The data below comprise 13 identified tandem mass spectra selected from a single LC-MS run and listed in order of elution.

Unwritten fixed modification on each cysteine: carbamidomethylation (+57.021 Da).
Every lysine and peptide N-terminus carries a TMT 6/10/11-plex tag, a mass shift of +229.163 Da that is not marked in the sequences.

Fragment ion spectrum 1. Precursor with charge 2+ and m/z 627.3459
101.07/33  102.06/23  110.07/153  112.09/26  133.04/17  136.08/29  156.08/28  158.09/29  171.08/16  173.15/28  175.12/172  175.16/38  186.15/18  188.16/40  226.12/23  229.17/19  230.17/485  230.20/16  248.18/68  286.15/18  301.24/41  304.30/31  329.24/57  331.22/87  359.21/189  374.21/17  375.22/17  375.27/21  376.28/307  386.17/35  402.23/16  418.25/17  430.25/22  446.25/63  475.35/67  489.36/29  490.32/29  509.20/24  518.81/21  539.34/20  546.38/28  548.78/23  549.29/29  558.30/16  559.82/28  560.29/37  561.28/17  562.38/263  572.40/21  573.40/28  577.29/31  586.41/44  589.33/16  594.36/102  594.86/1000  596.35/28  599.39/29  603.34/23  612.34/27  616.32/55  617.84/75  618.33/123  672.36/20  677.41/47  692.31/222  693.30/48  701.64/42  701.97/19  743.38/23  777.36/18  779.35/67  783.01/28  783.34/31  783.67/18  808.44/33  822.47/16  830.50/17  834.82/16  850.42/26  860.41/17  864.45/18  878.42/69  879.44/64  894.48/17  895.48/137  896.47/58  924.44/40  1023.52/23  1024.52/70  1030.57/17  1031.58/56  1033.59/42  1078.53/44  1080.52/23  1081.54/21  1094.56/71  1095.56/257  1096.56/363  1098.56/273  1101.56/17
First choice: ESMDSVK
Est. probability: 99%
Ions assigned:
mz,ion
376.28,y1
475.35,y2
562.38,y3
677.41,y4
808.44,y5
895.48,y6
359.21,b1
446.25,b2
577.29,b3
692.31,b4
779.35,b5
878.42,b6
860.41,b6-H2O
331.22,a1
418.25,a2
549.29,a3
850.42,a6
102.06,imm(E)
230.17,tag ion

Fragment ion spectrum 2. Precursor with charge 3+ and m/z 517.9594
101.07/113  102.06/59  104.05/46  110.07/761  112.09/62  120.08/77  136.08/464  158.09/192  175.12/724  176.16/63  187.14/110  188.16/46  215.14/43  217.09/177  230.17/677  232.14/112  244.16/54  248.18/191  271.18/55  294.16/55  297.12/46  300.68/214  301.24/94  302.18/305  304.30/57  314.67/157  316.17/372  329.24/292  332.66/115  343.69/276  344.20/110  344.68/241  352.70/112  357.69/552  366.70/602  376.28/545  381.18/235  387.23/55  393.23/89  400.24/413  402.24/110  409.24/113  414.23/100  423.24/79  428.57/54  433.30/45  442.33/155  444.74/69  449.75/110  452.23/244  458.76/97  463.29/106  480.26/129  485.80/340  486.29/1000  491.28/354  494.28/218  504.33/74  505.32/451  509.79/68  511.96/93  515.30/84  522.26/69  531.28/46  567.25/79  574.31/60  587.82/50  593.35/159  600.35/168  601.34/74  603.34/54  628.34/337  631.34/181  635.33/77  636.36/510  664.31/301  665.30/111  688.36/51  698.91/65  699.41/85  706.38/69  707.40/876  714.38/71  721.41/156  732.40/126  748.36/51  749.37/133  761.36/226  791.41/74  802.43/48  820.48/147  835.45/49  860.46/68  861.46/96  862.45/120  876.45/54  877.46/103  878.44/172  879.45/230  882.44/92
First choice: YTHTIAMEK
Est. probability: 99%
Ions assigned:
mz,ion
376.28,y1
505.32,y2
636.36,y3
707.40,y4
820.48,y5
393.23,b1
494.28,b2
631.34,b3
316.17,b3++
732.40,b4
366.70,b4++
423.24,b5++
458.76,b6++
714.38,b4-H2O
357.69,b4-H2O++
414.23,b5-H2O++
449.75,b6-H2O++
603.34,a3
511.96,precursor-H2O+++
102.06,imm(E)
104.05,imm(M)
110.07,imm(H)
136.08,imm(Y)
230.17,tag ion

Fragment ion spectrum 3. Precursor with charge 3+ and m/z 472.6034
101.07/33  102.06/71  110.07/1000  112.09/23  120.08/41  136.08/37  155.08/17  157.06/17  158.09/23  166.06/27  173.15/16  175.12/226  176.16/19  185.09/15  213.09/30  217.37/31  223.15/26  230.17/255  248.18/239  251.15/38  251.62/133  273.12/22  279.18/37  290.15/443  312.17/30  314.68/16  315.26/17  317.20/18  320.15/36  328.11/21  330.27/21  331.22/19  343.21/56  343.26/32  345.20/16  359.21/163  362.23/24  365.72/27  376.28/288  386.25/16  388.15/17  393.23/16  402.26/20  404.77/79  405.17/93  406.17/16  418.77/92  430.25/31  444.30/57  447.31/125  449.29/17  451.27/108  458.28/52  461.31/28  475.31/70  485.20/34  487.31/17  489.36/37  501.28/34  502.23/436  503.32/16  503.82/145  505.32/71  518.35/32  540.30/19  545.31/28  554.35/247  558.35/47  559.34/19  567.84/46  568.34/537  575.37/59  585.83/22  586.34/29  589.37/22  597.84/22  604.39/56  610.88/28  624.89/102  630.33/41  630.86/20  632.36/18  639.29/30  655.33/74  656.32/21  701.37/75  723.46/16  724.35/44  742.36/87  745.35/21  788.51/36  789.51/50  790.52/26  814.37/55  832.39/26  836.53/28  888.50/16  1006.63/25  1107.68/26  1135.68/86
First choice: YFDSVQAK
Est. probability: 90%
Ions assigned:
mz,ion
376.28,y1
447.31,y2
575.37,y3
393.23,b1
540.30,b2
655.33,b3
742.36,b4
558.35,y3-NH3
724.35,b4-H2O
101.07,imm(Q)
120.08,imm(F)
136.08,imm(Y)
230.17,tag ion

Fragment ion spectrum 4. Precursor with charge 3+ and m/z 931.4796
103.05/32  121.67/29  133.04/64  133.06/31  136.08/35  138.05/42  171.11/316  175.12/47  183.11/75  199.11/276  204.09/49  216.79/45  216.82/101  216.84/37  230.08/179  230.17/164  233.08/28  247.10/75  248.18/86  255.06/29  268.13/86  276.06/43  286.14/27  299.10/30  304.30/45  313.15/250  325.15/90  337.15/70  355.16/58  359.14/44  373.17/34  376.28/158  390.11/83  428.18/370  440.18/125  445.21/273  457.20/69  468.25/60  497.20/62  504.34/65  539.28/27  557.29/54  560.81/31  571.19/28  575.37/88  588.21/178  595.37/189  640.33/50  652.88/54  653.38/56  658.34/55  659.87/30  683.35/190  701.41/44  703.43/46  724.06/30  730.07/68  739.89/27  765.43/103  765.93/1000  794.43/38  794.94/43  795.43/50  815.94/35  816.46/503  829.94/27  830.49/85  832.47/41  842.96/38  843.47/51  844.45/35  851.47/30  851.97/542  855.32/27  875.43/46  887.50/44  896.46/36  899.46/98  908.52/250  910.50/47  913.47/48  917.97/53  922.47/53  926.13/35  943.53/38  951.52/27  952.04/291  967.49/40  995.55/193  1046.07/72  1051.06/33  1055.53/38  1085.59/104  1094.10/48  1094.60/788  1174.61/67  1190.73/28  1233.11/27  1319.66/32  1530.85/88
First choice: KEMSADVVCM[Oxidation]SLANVPPGEQR
Est. probability: 90%
Ions assigned:
mz,ion
175.12,y1
683.35,y6
896.46,y8
967.49,y9
560.81,b6++
659.87,b8++
739.89,b9++
913.47,b12++
1055.53,b15++
830.49,b3-NH3
133.04,imm(C(cam))
230.17,tag ion

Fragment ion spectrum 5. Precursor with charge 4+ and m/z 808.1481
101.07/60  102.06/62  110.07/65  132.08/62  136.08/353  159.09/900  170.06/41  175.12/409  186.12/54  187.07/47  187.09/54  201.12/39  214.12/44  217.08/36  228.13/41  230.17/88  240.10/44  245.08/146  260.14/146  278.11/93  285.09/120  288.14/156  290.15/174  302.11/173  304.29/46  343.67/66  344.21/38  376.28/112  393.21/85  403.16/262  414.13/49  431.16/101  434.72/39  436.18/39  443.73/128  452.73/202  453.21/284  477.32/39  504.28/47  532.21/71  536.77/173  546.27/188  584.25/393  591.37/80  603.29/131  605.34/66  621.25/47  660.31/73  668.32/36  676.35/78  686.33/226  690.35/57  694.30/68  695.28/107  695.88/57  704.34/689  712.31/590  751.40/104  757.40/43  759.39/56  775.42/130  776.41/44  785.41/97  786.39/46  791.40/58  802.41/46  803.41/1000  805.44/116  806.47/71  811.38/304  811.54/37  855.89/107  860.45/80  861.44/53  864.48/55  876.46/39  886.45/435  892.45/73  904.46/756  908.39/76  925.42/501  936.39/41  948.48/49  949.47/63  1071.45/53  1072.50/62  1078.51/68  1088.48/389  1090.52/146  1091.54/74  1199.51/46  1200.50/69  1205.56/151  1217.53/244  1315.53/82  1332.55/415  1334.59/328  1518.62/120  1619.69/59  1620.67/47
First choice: TETETTGEEQPSFSEVQQQLCNTK
Est. probability: 90%
Ions assigned:
mz,ion
376.28,y1
477.32,y2
591.37,y3
751.40,y4
864.48,y5
690.35,b4
791.40,b5
892.45,b6
949.47,b7
1078.51,b8
101.07,imm(Q)
102.06,imm(E)
230.17,tag ion
Probably mixed in: NSDGTVTWDEYNVQMYDR (3+, m/z 808.03): y1 175.12, y2 290.15, y3 453.21, b3 546.27, y4 584.25, b4 603.29, b5 704.34, y5 712.31, b6 803.41, y6 811.38, b7 904.46, y7 925.42, y8 1088.48, b9 1205.56, y9 1217.53, y10 1332.55, y11 1518.62, y12 1619.69

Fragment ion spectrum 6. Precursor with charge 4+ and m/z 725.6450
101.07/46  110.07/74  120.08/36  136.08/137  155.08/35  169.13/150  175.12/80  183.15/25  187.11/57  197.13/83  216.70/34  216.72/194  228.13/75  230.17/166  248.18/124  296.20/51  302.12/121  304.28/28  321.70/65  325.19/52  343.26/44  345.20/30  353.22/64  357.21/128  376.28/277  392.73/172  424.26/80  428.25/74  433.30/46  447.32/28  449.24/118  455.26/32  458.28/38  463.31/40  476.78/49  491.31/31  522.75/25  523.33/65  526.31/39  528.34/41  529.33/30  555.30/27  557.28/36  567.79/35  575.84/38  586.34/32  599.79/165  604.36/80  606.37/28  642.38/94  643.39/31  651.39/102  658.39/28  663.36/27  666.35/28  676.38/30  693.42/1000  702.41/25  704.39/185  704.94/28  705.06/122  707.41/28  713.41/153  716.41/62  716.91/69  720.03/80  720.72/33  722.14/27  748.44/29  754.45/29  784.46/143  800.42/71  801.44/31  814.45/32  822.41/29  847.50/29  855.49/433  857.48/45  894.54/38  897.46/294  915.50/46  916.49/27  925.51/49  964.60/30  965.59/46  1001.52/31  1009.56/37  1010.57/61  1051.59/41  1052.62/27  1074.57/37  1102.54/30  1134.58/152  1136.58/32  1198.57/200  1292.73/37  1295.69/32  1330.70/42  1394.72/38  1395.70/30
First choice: AVQGGAAAPVVGAVQPVPGM[Oxidation]PPMTQAPR
Est. probability: 90%
Ions assigned:
mz,ion
175.12,y1
800.42,y7
897.46,y8
449.24,y8++
522.75,y9++
1198.57,y11
599.79,y11++
1394.72,y13
528.34,b3
642.38,b5
713.41,b6
784.46,b7
855.49,b8
1134.58,y11-CH4SO
567.79,y11-CH4SO++
1330.70,y13-CH4SO
228.13,int(VGA)
296.20,int(PVV)
302.12,int(PGM[Oxidation])
325.19,int(VQP)
353.22,int(PVVG)
424.26,int(VQPV)
523.33,int(PVVGAV)
101.07,imm(Q)
230.17,tag ion

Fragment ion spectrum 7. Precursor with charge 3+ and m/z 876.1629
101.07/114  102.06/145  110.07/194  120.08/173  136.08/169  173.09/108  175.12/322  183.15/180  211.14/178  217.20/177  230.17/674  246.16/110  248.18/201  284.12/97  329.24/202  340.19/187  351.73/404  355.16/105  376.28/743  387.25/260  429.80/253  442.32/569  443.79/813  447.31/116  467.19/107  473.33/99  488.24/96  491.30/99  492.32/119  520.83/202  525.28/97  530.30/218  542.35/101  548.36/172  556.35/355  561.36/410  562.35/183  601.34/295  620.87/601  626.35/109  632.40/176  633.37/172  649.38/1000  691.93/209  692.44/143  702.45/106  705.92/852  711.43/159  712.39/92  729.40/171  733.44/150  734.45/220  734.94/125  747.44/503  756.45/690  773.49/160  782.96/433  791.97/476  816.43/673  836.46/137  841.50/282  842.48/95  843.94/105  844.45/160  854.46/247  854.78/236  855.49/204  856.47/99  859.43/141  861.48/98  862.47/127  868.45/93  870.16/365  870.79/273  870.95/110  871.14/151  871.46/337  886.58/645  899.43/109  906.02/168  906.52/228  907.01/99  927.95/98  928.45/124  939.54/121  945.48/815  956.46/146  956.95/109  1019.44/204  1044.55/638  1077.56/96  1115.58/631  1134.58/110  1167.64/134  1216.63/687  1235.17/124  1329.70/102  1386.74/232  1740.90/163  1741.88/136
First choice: KDALPGAEGLTAVESQAGNLAR
Est. probability: 99%
Ions assigned:
mz,ion
175.12,y1
246.16,y2
530.30,y5
601.34,y6
729.40,y7
816.43,y8
945.48,y9
1044.55,y10
1115.58,y11
1216.63,y12
1386.74,y14
1740.90,y18
870.95,y18++
702.45,b2
351.73,b2++
773.49,b3
387.25,b3++
886.58,b4
443.79,b4++
492.32,b5++
520.83,b6++
556.35,b7++
620.87,b8++
649.38,b9++
705.92,b10++
756.45,b11++
791.97,b12++
841.50,b13++
906.02,b14++
928.45,y9-NH3
747.44,b11-H2O++
782.96,b12-H2O++
870.16,precursor-H2O+++
173.09,int(TA)
183.15,int(LP-CO)
211.14,int(LP)
355.16,int(PGAE)
101.07,imm(Q)
102.06,imm(E)
230.17,tag ion
906.52,b14++ isotope

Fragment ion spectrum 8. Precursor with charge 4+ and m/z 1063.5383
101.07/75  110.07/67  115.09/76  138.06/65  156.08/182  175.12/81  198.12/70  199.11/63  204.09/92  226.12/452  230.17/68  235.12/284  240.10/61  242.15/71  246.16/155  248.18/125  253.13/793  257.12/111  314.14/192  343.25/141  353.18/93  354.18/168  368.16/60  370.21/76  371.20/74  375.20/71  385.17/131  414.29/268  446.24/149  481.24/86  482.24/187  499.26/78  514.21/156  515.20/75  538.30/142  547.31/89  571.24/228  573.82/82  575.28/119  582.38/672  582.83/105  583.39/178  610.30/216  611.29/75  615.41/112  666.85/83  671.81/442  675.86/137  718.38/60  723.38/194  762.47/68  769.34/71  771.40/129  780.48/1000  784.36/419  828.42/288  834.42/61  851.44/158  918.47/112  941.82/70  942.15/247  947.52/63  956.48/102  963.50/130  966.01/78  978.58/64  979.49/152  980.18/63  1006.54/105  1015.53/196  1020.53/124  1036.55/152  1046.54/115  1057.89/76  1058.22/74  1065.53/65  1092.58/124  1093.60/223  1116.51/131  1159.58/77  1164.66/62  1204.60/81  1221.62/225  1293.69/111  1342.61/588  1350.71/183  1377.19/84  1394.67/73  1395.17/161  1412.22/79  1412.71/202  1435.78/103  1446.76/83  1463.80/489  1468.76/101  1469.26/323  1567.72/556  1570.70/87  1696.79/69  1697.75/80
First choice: IAPAPTPTDAEGLPQQQQLQQLEPQPECQGPVEAEAR
Est. probability: 99%
Ions assigned:
mz,ion
175.12,y1
246.16,y2
375.20,y3
446.24,y4
575.28,y5
771.40,y7
828.42,y8
956.48,y9
1116.51,y10
1342.61,y12
671.81,y12++
1567.72,y14
784.36,y14++
1394.67,y24++
343.25,b1
414.29,b2
582.38,b4
780.48,b6
978.58,b8
1164.66,b10
1293.69,b11
1350.71,b12
1463.80,b13
762.47,b6-H2O
198.12,int(PQ-CO)
199.11,int(PT)
226.12,int(PQ)
242.15,int(QL)
257.12,int(QQ)
314.14,int(PTD)
354.18,int(PQQ)
370.21,int(QQL)
385.17,int(PTDA)
482.24,int(PQQQ)
514.21,int(PTDAE)
571.24,int(PTDAEG)
610.30,int(PQQQQ)
723.38,int(PQQQQL)
101.07,imm(Q)
230.17,tag ion
1395.17,y24++ isotope

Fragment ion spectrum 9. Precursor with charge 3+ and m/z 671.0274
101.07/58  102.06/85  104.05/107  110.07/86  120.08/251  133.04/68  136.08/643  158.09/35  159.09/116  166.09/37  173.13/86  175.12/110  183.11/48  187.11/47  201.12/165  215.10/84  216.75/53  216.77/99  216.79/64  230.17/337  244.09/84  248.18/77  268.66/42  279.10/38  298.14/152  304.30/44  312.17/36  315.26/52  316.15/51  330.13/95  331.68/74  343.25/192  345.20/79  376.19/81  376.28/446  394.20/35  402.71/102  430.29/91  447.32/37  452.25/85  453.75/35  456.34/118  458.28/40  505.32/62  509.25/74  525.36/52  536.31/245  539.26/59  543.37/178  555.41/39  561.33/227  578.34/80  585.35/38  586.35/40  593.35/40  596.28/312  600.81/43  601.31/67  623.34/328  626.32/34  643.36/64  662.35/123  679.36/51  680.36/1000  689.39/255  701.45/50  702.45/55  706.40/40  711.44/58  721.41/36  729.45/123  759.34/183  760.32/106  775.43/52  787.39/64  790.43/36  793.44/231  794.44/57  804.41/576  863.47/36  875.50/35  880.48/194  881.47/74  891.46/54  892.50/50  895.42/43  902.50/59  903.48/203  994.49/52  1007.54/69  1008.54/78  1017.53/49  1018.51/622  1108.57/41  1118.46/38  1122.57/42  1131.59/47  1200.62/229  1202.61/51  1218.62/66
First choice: ISMQDVDLSLGSCK
Est. probability: 99%
Ions assigned:
mz,ion
376.28,y1
536.31,y2
268.66,y2++
623.34,y3
312.17,y3++
680.36,y4
793.44,y5
880.48,y6
343.25,b1
430.29,b2
561.33,b3
689.39,b4
804.41,b5
903.48,b6
1018.51,b7
1131.59,b8
1218.62,b9
662.35,y4-H2O
331.68,y4-H2O++
775.43,y5-H2O
787.39,b5-NH3
1200.62,b9-H2O
315.26,a1
173.13,int(LS-CO)
183.11,int(LS-H2O)
187.11,int(DV-CO)
201.12,int(LS)
215.10,int(DV)
244.09,int(QD)
298.14,int(DLS-H2O)
316.15,int(DLS)
330.13,int(DVD)
101.07,imm(Q)
104.05,imm(M)
133.04,imm(C(cam))
230.17,tag ion
Probably mixed in: LISWYDNEYGYSNR (3+, m/z 670.33): y1 175.12, y3 376.19, b2 456.34, y4 539.26, b3 543.37, y5 596.28, b4 729.45, y6 759.34, b6 1007.54

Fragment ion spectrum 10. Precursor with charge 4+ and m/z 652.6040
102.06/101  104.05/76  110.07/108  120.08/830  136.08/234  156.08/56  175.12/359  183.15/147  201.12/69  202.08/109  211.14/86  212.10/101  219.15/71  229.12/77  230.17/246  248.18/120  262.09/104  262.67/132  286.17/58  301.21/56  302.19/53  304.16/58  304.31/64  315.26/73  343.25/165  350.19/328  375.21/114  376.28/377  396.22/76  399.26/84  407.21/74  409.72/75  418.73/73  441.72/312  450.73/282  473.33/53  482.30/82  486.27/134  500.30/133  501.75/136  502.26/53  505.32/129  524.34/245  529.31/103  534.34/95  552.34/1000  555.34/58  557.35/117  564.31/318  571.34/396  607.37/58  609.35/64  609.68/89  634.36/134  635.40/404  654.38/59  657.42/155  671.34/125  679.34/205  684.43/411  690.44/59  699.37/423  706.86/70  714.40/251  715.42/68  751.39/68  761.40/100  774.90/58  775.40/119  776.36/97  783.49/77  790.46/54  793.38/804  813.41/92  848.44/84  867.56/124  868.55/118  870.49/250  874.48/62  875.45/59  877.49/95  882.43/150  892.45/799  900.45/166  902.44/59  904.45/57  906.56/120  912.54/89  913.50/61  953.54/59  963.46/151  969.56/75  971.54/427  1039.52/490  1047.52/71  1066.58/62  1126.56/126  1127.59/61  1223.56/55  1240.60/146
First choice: AQAALVEFGADFDHSAIPIHIR
Est. probability: 90%
Ions assigned:
mz,ion
175.12,y1
635.40,y5
906.56,y8
774.90,y14++
848.44,y15++
301.21,b1
500.30,b3
571.34,b4
684.43,b5
783.49,b6
912.54,b7
482.30,b3-H2O
102.06,imm(E)
110.07,imm(H)
120.08,imm(F)
230.17,tag ion

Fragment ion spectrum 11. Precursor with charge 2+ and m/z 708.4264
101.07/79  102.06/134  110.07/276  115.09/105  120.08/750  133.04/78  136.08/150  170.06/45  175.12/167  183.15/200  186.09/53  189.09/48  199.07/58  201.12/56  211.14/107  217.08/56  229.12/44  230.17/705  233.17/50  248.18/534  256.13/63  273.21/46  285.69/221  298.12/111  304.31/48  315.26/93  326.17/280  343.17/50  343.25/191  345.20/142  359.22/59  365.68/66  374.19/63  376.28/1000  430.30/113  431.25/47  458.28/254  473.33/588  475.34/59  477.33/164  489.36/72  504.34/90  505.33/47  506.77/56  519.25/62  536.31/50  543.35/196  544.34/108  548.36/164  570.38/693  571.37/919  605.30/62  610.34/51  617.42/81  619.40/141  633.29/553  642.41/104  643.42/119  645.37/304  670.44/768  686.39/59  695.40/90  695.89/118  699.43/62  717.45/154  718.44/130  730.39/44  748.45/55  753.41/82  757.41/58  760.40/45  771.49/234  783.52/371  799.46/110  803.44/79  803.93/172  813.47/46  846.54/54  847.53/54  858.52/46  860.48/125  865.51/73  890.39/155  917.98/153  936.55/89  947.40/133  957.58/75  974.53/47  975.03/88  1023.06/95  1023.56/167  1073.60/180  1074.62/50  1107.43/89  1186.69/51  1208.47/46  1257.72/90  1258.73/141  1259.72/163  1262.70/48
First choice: LSLLDSVVGQR
Est. probability: 90%
Ions assigned:
mz,ion
175.12,y1
645.37,y6
760.40,y7
1073.60,y10
343.25,b1
771.49,b5
858.52,b6
957.58,b7
343.17,y3-NH3
315.26,a1
699.43,precursor-H2O++
101.07,imm(Q)
230.17,tag ion
Probably mixed in: ECNPCGCTGSEVSSVFIFPPK (4+, m/z 708.35): y1 376.28, y2 473.33, y3 570.38, b3 633.29, y4 717.45, b6 947.40, b7 1107.43, b8 1208.47

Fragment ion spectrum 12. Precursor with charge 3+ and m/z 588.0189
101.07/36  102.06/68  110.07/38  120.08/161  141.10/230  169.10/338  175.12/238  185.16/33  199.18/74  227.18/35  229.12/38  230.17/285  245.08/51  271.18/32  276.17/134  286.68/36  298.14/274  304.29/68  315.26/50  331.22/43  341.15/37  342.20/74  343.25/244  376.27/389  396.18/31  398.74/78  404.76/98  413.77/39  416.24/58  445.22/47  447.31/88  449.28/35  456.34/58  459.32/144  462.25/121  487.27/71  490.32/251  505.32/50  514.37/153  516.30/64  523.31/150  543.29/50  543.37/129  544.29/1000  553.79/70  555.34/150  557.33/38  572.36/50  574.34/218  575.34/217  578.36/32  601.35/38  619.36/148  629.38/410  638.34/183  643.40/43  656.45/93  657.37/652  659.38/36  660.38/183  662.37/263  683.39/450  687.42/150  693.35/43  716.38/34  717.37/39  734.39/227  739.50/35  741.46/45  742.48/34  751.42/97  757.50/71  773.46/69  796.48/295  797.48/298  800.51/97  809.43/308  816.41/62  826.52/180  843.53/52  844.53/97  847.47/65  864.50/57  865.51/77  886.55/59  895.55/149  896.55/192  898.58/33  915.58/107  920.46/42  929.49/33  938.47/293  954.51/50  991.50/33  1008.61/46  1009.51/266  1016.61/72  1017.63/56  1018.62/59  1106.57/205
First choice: LISLTSALDENK
Est. probability: 99%
Ions assigned:
mz,ion
376.27,y1
490.32,y2
619.36,y3
734.39,y4
847.47,y5
343.25,b1
456.34,b2
543.37,b3
656.45,b4
757.50,b5
844.53,b6
915.58,b7
601.35,y3-H2O
716.38,y4-H2O
739.50,b5-H2O
826.52,b6-H2O
315.26,a1
102.06,imm(E)
230.17,tag ion
Probably mixed in: GEAGIPAEFSIWTR (3+, m/z 588.32): y1 175.12, y2 276.17, b2 416.24, y3 462.25, b3 487.27, b4 544.29, b5 657.37, y5 662.37, y6 809.43, y7 938.47, b8 954.51, y8 1009.51, y9 1106.57

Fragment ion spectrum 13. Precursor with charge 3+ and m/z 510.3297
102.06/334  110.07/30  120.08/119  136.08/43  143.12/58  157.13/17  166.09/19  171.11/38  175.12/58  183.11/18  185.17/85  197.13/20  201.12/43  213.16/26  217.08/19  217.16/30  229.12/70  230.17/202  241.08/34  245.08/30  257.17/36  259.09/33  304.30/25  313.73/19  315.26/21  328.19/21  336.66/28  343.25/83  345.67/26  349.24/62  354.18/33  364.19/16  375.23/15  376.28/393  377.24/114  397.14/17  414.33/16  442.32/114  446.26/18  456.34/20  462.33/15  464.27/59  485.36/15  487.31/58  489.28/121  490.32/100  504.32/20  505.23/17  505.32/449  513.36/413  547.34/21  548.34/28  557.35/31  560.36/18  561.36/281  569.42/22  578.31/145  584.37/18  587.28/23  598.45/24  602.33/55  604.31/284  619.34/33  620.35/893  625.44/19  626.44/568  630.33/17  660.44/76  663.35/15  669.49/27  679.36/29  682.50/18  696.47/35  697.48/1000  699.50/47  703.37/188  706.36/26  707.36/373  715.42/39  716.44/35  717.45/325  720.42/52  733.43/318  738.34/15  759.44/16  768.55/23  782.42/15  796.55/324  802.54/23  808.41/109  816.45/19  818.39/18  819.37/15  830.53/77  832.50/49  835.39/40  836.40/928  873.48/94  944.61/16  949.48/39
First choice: LVAIAVIDEK
Est. probability: 99%
Ions assigned:
mz,ion
376.28,y1
505.32,y2
620.35,y3
733.43,y4
832.50,y5
343.25,b1
442.32,b2
513.36,b3
626.44,b4
697.48,b5
796.55,b6
487.31,y2-H2O
602.33,y3-H2O
715.42,y4-H2O
315.26,a1
414.33,a2
485.36,a3
598.45,a4
669.49,a5
143.12,int(VA-CO)
171.11,int(VA)
185.17,int(VI-CO)
201.12,int(ID-CO)
213.16,int(VI)
217.08,int(DE-CO)
229.12,int(ID)
245.08,int(DE)
328.19,int(VID)
102.06,imm(E)
230.17,tag ion

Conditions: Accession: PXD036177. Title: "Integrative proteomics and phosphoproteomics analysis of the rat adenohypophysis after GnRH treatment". Species: Rattus norvegicus. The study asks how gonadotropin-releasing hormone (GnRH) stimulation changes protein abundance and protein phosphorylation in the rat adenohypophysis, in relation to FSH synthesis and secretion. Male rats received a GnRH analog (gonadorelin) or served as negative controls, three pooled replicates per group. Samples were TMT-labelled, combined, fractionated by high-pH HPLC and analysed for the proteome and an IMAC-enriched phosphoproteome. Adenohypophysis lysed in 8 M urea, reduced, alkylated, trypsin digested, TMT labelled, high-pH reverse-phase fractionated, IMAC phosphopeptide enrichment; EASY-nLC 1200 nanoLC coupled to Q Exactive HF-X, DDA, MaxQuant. Sample conditions: material: adenohypophysis; multiplexed conditions: negative control and GnRH (gonadorelin) treated. Proteins were digested with trypsin. MS2 fragmentation method: HCD.